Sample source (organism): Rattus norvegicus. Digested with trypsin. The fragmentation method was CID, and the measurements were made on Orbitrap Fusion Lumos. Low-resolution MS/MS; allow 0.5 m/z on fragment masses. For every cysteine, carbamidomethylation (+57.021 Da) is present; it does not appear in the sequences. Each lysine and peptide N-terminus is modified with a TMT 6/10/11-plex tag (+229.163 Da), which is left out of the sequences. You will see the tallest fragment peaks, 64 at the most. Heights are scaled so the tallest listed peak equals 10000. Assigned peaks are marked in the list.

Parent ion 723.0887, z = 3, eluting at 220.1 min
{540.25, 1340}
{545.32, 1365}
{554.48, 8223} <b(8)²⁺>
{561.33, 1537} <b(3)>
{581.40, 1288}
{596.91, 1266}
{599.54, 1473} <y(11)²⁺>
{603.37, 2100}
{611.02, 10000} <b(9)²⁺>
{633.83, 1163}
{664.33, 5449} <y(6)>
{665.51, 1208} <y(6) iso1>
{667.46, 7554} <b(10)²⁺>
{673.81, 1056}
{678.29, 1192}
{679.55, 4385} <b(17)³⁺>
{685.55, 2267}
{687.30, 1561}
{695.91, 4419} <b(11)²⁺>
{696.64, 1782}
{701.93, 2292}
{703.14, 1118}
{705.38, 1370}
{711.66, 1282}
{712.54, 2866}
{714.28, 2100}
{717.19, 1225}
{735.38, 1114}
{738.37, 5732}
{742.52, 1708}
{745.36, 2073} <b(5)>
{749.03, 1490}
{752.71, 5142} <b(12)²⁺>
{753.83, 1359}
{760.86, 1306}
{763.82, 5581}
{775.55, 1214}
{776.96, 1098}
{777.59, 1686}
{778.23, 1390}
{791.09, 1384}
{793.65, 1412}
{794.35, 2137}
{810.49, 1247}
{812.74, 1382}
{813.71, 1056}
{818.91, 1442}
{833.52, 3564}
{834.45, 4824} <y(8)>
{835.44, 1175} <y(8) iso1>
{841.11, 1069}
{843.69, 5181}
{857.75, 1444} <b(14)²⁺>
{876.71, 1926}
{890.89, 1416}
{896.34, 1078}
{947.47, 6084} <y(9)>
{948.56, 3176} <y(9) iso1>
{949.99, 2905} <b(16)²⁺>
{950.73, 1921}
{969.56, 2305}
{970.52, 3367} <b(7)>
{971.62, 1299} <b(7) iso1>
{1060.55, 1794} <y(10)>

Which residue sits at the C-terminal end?
It is leucine or isoleucine (L/I).

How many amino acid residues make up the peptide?
It has 18 residues.

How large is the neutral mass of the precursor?
2166.244 Da. Working: subtract the proton mass 1.00728 from the m/z, then multiply by 3.

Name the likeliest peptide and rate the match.
#1 FALPSPQHILGLPIGQHI [0.99]

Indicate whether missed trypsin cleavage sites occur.
No missed cleavages.